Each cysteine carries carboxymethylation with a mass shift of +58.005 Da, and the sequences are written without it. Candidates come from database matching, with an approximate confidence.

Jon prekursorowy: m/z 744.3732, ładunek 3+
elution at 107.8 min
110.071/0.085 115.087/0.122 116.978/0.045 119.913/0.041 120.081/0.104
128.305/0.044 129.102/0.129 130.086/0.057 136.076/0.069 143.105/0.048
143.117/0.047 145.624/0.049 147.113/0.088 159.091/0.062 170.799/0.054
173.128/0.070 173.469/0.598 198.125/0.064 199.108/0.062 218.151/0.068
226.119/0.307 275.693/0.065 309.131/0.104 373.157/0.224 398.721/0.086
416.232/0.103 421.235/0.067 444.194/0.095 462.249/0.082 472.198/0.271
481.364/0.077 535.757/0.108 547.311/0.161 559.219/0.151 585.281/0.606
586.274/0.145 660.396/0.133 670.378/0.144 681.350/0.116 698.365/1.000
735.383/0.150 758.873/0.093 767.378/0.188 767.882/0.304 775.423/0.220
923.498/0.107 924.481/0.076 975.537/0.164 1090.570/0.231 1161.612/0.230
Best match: NGHYIIPQM(ox)ADSLDLSELAK
Chance of being right: 99%
Also possible: none found
Chemical formula: C97H155N25O33S; Mass error: +1.7 ppm; Explained intensity: 70%; Cleavages seen: 13 of 19; Protein match: ARF GTPase-activating protein GIT1 (GIT1, Q9Y2X7); Taxon: Homo sapiens; Order taken from the database: N1-H3, P7-Q8, S12-L13, S16-L18
Labelled peaks:
110.071/0.085[H immonium] 115.087/0.122[?] 116.978/0.045[?] 119.913/0.041[?] 120.081/0.104[?]
128.305/0.044[?] 129.102/0.129[y1-H2O] 130.086/0.057[y1-NH3] 136.076/0.069[Y immonium] 143.105/0.048[?]
143.117/0.047[?] 145.624/0.049[?] 147.113/0.088[y1] 159.091/0.062[?] 170.799/0.054[?]
173.128/0.070[?] 173.469/0.598[?] 198.125/0.064[internal PQ-CO] 199.108/0.062[?] 218.151/0.068[y2]
226.119/0.307[internal PQ] 275.693/0.065[?] 309.131/0.104[b3] 373.157/0.224[internal PQM(ox)] 398.721/0.086[?]
416.232/0.103[?] 421.235/0.067[?] 444.194/0.095[internal PQM(ox)A] 462.249/0.082[b8 2+] 472.198/0.271[b4]
481.364/0.077[?] 535.757/0.108[b9 2+] 547.311/0.161[y5] 559.219/0.151[internal PQM(ox)AD] 585.281/0.606[b5]
586.274/0.145[?] 660.396/0.133[y6] 670.378/0.144[?] 681.350/0.116[?] 698.365/1.000[b6]
735.383/0.150[y14-CH4SO 2+] 758.873/0.093[y14-NH3 2+] 767.378/0.188[y14 2+] 767.882/0.304[y14 2+ M+1] 775.423/0.220[y7]
923.498/0.107[?] 924.481/0.076[?] 975.537/0.164[y9] 1090.570/0.231[y10] 1161.612/0.230[y11]

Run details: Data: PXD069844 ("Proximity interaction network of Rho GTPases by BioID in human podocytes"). The origin of the sample is Homo sapiens. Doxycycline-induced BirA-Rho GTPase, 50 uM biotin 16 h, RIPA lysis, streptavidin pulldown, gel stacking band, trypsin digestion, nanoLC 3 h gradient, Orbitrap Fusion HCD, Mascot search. The sample: material: immortalized podocytes, streptavidin pulldown; treatment: BioID bait Rac1; genotype: nucleotide-free mutant. The protein sample was treated with trypsin for digestion. Spectrometer: Orbitrap Fusion.